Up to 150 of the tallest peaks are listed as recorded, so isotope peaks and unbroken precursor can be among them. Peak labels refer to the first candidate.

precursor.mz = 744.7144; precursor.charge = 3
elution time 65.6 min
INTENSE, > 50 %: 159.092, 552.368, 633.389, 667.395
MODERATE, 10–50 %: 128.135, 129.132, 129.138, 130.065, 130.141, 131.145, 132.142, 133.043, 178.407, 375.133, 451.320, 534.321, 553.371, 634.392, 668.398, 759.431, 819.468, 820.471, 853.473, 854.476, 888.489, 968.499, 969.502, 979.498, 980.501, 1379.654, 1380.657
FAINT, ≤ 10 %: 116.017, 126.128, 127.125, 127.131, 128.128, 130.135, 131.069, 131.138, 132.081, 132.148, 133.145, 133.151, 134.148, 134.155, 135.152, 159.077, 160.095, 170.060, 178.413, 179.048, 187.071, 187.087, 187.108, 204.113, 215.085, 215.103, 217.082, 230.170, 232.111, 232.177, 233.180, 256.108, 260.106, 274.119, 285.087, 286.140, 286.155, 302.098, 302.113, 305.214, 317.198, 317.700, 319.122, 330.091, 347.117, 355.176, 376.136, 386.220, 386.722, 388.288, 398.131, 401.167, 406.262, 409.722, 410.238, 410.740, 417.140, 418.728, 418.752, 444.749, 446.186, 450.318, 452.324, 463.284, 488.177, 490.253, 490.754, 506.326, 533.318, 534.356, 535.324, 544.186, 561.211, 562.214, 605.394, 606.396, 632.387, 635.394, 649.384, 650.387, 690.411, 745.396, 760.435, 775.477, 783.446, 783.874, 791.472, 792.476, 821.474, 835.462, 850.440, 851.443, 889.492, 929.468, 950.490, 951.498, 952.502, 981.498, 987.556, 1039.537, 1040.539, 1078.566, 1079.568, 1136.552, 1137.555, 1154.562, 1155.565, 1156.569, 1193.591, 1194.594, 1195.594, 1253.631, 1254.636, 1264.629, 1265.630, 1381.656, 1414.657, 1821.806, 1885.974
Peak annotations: y1 +K[TMTpro] (451.320) | y2 +T (552.368) | y3 +D (667.395) | y4 +W (853.473) | y5 +D (968.499) | y6 +A (1039.537) | y7 +D (1154.562) | y8 +V (1253.631) | b1 +[TMTpro]-T (406.262) | b2 +G (463.284) | b3 +A (534.321) | b4 +V (633.389) | b5 +W (819.468) | b6 +C[Carbamidomethyl] (979.498) | b7 +V (1078.566) | b8 +D (1193.591) | b9 +A (1264.629) | b10 +D (1379.654) | y2-H2O (534.356) | y3-H2O (649.384) | y4-H2O (835.462) | y4-NH3^2 (418.728) | y5-H2O (950.490) | y7-H2O (1136.552) | a3 (506.326) | a4 (605.394) | a5 (791.472) | a6 (951.498) | DA-CO internal (159.077) | DA internal (187.071) | VD-CO internal (187.108) | VD internal (215.103) | DT internal (217.082) | C[Carbamidomethyl]V-CO internal (232.111) | C[Carbamidomethyl]V internal (260.106) | DW-CO internal (274.119) | VDA internal (286.140) | VW internal (286.155) | DAD internal (302.098) | DW internal (302.113) | WC[Carbamidomethyl]-CO internal (319.122) | WC[Carbamidomethyl] internal (347.117) | C[Carbamidomethyl]VD internal (375.133) | VDAD internal (401.167) | DWD internal (417.140) | VWC[Carbamidomethyl] internal (446.186) | DADW internal (488.177) | WC[Carbamidomethyl]VD internal (561.211) | imm C(cam) (133.043) | imm W (159.092) | cleaved tag (305.214) | tag reporter (126.128) | tag reporter (127.125) | tag reporter (127.131) | tag reporter (128.128) | tag reporter (128.135) | tag reporter (129.132) | tag reporter (129.138) | tag reporter (130.135) | tag reporter (130.141) | tag reporter (131.138) | tag reporter (131.145) | tag reporter (132.142) | tag reporter (132.148) | tag reporter (133.145) | tag reporter (133.151) | tag reporter (134.148) | tag reporter (134.155) | tag reporter (135.152) | imm W+i (160.095) | C[Carbamidomethyl]VD internal+i (376.136) | y1+i (452.324) | b3+i (535.324) | y2+i (553.371) | WC[Carbamidomethyl]VD internal+i (562.214) | a4+i (606.396) | b4+i (634.392) | b4+2i (635.394) | y3-H2O+i (650.387) | y3+i (668.398) | a5+i (792.476) | b5+i (820.471) | b5+2i (821.474) | y4+i (854.476) | a6+i (952.502) | y5+i (969.502) | b6+i (980.501) | b6+2i (981.498) | y6+i (1040.539) | b7+i (1079.568) | y7-H2O+i (1137.555) | y7+i (1155.565) | y7+2i (1156.569) | b8+i (1194.594) | b8+2i (1195.594) | y8+i (1254.636) | b9+i (1265.630) | b10+i (1380.657) | b10+2i (1381.656)
Call: [TMTpro]-TGAVWC[Carbamidomethyl]VDADWDTK[TMTpro] (very high)
Modifications: a TMTpro tag on the N-terminus, carbamidomethylation on C6 and a TMTpro tag on K14
Chemical formula: C87[13C]14H152N20[15N]4O30S
Theoretical neutral mass: 2231.1178 Da
Precursor error: +1.6 ppm
Explained intensity: 80%
Bond coverage: 13 of 13
Protein match: Eukaryotic translation initiation factor 3 subunit I (EIF3I, Q13347)
Neutral mass: 2231.121 Da
Specificity: one end was not made by the enzyme

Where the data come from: Biological source: Homo sapiens. Conditions of this sample: strain: HCT116; material: cell lysate; extract: soluble fraction after 48-58 °C heat gradient; multiplexed treatments: water control, O-acetyl-ADP-ribose, ADP-ribose, nicotinamide, NAD, AMP (1 mM each). Proteolysis was carried out with trypsin. Setup: Orbitrap Fusion Lumos, HCD.